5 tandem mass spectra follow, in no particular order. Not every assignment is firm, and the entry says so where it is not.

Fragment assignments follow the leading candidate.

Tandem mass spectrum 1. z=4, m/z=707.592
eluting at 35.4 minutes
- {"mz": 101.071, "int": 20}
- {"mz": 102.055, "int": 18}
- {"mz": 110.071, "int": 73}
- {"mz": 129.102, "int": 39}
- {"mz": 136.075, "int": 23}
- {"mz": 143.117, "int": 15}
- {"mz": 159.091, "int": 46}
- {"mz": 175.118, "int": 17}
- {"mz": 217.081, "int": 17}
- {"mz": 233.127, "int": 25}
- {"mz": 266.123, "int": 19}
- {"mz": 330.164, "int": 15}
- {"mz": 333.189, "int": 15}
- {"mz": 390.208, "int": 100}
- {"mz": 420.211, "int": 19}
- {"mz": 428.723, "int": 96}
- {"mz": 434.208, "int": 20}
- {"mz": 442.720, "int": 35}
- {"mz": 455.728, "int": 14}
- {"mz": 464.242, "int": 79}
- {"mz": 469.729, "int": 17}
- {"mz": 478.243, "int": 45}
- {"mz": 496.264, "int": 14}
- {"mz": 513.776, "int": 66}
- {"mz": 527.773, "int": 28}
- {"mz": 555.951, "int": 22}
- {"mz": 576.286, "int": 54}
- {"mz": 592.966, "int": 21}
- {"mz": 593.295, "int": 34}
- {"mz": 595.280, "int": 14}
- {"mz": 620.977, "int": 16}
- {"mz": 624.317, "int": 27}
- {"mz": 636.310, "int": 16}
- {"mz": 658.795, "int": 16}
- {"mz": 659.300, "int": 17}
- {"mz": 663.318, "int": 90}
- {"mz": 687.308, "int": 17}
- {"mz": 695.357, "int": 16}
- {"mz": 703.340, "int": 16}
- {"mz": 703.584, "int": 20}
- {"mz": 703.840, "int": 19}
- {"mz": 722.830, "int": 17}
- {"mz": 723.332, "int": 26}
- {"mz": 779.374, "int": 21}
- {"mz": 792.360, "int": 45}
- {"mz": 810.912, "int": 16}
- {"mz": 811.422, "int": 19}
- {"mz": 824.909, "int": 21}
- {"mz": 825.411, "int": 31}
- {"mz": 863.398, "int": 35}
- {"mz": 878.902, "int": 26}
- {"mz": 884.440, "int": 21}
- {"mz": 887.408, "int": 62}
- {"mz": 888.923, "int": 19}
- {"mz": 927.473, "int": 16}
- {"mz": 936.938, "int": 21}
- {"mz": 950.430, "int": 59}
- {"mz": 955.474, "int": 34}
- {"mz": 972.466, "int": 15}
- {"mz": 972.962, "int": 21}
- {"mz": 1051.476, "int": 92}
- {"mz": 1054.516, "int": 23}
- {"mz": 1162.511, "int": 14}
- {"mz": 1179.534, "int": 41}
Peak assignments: 175.12 y1 +R, 333.19 y3 +TG, 390.21 y4 +G, 576.29 y5 +W, 663.32 y6 +S, 792.36 y7 +E, 863.40 y8 +A, 950.43 y9 +S, 1051.48 y10 +T, 1179.53 y11 +Q, 658.80 y12^2 +H, 687.31 y13^2 +G, 722.83 y14^2 +A, 779.37 y15^2 +L, 887.41 y17^2 +SE, 936.94 y18^2 +V, 972.47 y19^2 +A, 496.26 b4, 624.32 b5 +Q, 884.44 b7 +PY, 442.72 b7^2, 955.47 b8 +A, 478.24 b8^2, 527.77 b9^2 +V, 824.91 b15^2, 592.97 b16^3 +Q, 1162.51 y11-NH3, 878.90 y17-NH3^2, 434.21 b7-NH3^2, 469.73 b8-NH3^2, 927.47 a8, 703.34 parent-NH3^4, 217.08 internal SE, 266.12 internal HQ, 330.16 internal SEL, 101.07 Imm-Q, 102.06 Imm-E, 110.07 Imm-H, 136.08 Imm-Y, 159.09 Imm-W, 593.30 b16^3 M+1, 659.30 y12^2 M+1, 703.58 parent-NH3^4 M+1, 703.84 parent-NH3^4 M+2, 723.33 y14^2 M+1, 825.41 b15^2 M+1, 972.96 y19^2 M+1
Peptide call: KN(-nh3)NRQPYAVSELAGHQTSAESWGTGR (confidence 30%) or KNN(-nh3)RQPYAVSELAGHQTSAESWGTGR (confidence 30%) or KNNRQ(-nh3)PYAVSELAGHQTSAESWGTGR (confidence 15%) or something else (confidence 25%)
The fragments leave the site open.

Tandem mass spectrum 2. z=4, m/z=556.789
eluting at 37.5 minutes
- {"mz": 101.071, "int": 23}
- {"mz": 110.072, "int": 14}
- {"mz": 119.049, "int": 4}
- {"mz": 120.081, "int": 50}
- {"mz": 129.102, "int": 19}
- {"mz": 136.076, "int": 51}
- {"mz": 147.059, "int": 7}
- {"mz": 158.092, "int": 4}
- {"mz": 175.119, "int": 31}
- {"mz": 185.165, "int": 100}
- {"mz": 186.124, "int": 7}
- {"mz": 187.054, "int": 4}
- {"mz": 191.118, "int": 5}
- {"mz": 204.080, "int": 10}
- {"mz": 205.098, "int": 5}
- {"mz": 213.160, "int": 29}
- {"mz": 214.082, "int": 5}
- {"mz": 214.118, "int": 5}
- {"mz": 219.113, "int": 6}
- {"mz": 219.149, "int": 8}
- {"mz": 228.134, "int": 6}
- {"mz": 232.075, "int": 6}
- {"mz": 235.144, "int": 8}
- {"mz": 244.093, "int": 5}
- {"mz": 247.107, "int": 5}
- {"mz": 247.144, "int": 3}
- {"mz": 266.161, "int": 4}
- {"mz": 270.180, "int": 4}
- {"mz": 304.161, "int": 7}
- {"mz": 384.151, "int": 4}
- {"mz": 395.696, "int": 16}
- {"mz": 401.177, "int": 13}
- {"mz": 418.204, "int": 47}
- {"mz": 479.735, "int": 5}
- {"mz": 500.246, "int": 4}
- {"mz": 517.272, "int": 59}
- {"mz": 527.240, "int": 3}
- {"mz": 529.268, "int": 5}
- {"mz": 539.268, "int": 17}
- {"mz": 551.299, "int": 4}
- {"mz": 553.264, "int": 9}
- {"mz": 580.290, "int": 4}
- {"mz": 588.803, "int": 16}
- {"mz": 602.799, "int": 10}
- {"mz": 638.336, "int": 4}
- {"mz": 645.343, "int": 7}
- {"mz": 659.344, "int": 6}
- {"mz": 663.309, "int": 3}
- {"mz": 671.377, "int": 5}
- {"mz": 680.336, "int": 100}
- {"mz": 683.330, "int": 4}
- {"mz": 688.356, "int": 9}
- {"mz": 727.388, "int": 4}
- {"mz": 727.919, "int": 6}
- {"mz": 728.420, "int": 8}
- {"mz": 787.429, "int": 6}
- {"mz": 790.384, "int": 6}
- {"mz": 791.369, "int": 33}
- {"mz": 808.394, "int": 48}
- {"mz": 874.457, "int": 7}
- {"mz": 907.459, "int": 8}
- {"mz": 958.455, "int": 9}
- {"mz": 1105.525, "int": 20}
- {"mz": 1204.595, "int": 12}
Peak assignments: 175.12 y1 +R, 304.16 y2 +E, 418.20 y3 +N, 517.27 y4 +V, 680.34 y5 +Y, 808.39 y6 +Q, 907.46 y7 +V, 213.16 b2 +IV, 270.18 b3 +G, 659.34 b12^2, 158.09 y1-NH3, 401.18 y3-NH3, 500.25 y4-NH3, 663.31 y5-NH3, 790.38 y6-H2O, 791.37 y6-NH3, 395.70 y6-H2O^2, 185.17 a2, 186.12 internal KG, 191.12 internal FA-CO, 204.08 internal GC(pam)-CO, 205.10 internal GF, 214.12 internal VN, 219.11 internal FA, 219.15 internal FV-CO, 228.13 internal VQ, 232.08 internal GC(pam), 244.09 internal NE, 247.14 internal FV, 266.16 internal HK, 101.07 Imm-Q, 110.07 Imm-H, 120.08 Imm-F, 136.08 Imm-Y
Peptide call: IVGC(pam)SVHKGFAFVQYVNER (confidence 60%) or something else (confidence 40%)

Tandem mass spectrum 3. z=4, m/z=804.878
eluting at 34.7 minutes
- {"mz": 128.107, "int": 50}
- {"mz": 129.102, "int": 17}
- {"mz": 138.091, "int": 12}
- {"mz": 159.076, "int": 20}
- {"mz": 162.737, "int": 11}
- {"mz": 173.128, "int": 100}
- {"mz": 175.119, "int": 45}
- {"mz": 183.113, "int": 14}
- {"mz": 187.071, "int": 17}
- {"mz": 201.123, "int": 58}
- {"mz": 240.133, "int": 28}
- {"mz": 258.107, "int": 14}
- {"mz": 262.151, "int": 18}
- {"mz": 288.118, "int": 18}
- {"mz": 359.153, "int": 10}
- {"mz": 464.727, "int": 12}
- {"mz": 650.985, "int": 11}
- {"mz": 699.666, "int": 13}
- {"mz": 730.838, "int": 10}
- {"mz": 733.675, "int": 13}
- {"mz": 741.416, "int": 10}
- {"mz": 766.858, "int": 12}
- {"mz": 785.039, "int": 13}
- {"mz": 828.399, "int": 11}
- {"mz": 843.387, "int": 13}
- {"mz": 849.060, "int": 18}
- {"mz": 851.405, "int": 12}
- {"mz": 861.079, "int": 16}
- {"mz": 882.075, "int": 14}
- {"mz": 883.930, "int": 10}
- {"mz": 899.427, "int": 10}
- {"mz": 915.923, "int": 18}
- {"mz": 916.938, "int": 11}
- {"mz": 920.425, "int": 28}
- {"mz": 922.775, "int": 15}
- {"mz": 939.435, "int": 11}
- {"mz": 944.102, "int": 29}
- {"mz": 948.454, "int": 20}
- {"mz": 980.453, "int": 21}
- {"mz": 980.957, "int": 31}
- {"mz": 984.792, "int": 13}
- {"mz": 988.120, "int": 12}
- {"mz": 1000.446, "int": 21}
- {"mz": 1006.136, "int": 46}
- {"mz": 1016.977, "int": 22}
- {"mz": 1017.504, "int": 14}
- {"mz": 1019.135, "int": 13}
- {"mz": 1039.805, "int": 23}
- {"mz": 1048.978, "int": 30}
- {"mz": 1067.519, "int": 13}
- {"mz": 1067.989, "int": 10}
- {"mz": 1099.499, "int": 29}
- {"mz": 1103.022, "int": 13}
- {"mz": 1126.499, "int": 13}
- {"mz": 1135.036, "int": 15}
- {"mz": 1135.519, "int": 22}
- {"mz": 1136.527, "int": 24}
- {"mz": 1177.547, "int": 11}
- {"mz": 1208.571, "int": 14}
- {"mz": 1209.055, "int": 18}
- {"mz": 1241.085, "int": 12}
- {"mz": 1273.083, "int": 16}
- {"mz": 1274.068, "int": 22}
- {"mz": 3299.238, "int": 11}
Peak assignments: 175.12 y1 +R, 464.73 y7^2, 730.84 y12^2, 851.41 y15^2 +AVA, 915.92 y16^2 +E, 980.45 y17^2 +E, 1048.98 y18^2 +H, 699.67 y18^3, 1099.50 y19^2 +T, 1135.04 y20^2 +A, 1208.57 y21^2 +F, 1273.08 y22^2 +E, 849.06 y22^3, 882.08 y23^3 +V, 920.43 y24^3 +D, 944.10 y25^3 +A, 1006.14 y27^3 +GE, 1039.81 y28^3 +T, 201.12 b2 +VT, 843.39 b16^2, 883.93 y16-CH4SO^2, 948.45 y17-CH4SO^2, 1103.02 y20-CH4SO^2, 1126.50 y20-NH3^2, 1241.09 y22-CH4SO^2, 183.11 b2-H2O, 240.13 b3-H2O, 1136.53 b22-NH3^2, 173.13 a2, 159.08 internal TG, 187.07 internal GE, 258.11 internal GEA, 288.12 internal TGE, 359.15 internal TGEA, 980.96 y17^2 M+1
Peptide call: VTGEADVEFATHEEAVAAMSKDRANM(ox)QHR (confidence 60%) or VTGEADVEFATHEEAVAAM(ox)SKDRANMQHR (confidence 10%) or something else (confidence 30%)
The fragments leave the site open.

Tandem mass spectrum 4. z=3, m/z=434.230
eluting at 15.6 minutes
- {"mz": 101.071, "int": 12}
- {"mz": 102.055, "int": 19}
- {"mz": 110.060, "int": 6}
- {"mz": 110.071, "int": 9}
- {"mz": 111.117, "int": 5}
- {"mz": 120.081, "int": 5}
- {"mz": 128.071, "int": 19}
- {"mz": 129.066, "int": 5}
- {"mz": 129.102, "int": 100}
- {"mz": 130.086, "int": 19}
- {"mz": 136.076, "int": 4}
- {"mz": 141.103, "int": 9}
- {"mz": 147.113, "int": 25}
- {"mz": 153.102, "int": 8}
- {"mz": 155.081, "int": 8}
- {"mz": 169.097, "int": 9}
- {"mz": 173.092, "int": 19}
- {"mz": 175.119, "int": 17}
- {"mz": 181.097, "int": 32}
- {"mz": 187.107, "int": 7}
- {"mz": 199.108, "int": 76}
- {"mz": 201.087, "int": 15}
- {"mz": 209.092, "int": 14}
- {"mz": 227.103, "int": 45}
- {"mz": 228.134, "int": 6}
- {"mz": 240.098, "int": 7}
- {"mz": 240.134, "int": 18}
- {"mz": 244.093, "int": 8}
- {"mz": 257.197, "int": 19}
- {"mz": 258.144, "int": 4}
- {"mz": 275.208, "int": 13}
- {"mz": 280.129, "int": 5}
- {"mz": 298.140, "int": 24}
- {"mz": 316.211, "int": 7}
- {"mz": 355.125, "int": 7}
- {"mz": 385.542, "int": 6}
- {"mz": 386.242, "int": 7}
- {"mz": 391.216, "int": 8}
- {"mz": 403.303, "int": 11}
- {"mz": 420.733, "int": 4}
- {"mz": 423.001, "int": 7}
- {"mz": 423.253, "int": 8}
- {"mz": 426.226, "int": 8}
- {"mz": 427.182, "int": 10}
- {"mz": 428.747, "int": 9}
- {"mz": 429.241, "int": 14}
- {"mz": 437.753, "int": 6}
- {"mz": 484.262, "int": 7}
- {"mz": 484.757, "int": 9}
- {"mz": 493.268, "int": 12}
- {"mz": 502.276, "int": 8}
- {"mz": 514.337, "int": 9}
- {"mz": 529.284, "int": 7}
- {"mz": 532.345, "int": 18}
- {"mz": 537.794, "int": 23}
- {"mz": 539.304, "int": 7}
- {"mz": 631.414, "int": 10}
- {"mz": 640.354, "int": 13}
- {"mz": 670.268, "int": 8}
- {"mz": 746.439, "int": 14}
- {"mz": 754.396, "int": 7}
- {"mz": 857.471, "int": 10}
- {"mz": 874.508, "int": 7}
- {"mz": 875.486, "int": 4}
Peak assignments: 147.11 y1 +K, 275.21 y2 +K, 403.30 y3 +K, 532.35 y4 +E, 631.41 y5 +V, 316.21 y5^2, 746.44 y6 +D, 874.51 y7 +Q, 437.75 y7^2, 502.28 y8^2 +E, 537.79 y9^2 +A, 227.10 b2 +(+26)-EA, 298.14 b3 +A, 427.18 b4 +E, 670.27 b6 +QD, 129.10 y1-H2O, 130.09 y1-NH3, 257.20 y2-H2O, 514.34 y4-H2O, 857.47 y7-NH3, 428.75 y7-H2O^2, 429.24 y7-NH3^2, 493.27 y8-H2O^2, 529.28 y9-NH3^2, 209.09 b2-H2O, 280.13 b3-H2O, 128.07 a1, 199.11 a2, 173.09 internal AE-CO, 201.09 internal AE, 240.13 internal EK-H2O, 244.09 internal QD, 258.14 internal EK, 386.24 internal EKK, 101.07 Imm-Q, 102.06 Imm-E
Peptide call: (+26)-EAAEQDVEKKK (confidence 85%) or something else (confidence 15%)

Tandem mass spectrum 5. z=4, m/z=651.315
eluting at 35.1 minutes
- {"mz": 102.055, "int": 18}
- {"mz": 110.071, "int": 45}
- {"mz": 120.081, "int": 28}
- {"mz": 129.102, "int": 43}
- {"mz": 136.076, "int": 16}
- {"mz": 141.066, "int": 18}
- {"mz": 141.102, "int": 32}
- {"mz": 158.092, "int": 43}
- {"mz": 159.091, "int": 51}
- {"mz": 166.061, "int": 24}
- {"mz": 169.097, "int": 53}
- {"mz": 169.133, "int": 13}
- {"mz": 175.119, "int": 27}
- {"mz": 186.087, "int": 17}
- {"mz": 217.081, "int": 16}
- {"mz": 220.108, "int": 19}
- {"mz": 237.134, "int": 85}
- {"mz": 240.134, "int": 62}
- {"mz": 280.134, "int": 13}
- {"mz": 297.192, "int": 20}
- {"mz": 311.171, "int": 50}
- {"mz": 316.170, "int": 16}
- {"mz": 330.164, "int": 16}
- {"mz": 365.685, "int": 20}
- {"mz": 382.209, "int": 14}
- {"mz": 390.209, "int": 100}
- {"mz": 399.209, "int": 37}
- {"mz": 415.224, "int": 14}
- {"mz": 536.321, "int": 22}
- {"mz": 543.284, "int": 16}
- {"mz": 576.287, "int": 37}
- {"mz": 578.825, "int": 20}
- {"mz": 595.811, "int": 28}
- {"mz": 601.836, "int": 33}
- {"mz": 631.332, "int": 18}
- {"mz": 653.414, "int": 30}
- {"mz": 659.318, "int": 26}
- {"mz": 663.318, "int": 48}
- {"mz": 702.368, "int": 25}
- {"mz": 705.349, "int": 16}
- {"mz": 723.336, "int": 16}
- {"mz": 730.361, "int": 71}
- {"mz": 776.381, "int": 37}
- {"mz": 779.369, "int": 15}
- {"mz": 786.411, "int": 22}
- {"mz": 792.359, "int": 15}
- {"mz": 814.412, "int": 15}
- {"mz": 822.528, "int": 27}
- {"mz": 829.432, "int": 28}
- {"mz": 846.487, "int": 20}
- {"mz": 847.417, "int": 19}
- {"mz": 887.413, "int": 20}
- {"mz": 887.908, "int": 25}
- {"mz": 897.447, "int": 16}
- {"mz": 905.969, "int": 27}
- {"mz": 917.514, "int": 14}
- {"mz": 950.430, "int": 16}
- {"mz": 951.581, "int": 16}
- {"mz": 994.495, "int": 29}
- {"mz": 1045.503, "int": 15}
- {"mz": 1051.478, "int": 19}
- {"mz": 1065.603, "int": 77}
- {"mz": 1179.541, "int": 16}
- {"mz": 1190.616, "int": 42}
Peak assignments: 175.12 y1 +R, 390.21 y4 +GTG, 576.29 y5 +W, 663.32 y6 +S, 792.36 y7 +E, 950.43 y9 +SA, 1051.48 y10 +T, 1179.54 y11 +Q, 779.37 y15^2, 887.41 y17^2 +SE, 399.21 b3 +NRQ, 659.32 b5 +PY, 330.16 b5^2, 730.36 b6 +A, 365.69 b6^2, 829.43 b7 +V, 415.22 b7^2, 1045.50 b9 +SE, 776.38 b14^2, 158.09 y1-NH3, 280.13 y5-NH3^2, 631.33 a5, 702.37 a6, 217.08 internal SE, 102.06 Imm-E, 110.07 Imm-H, 136.08 Imm-Y, 159.09 Imm-W, 887.91 y17^2 M+1
Peptide call: NRQPYAVSELAGHQTSAESWGTGR (confidence 99%)

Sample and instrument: Organism: Homo sapiens. The study examines PRMT5, a symmetric arginine dimethyltransferase, and its interacting nuclear and mitochondrial proteins in human cells, and evaluates arginine methylation of these partners. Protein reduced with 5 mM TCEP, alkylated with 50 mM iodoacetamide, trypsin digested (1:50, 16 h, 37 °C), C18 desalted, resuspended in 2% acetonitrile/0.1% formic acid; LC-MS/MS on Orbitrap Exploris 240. Proteins were digested with trypsin. The peptide ions were fragmented by HCD; the mass spectrometer was Orbitrap Exploris 240.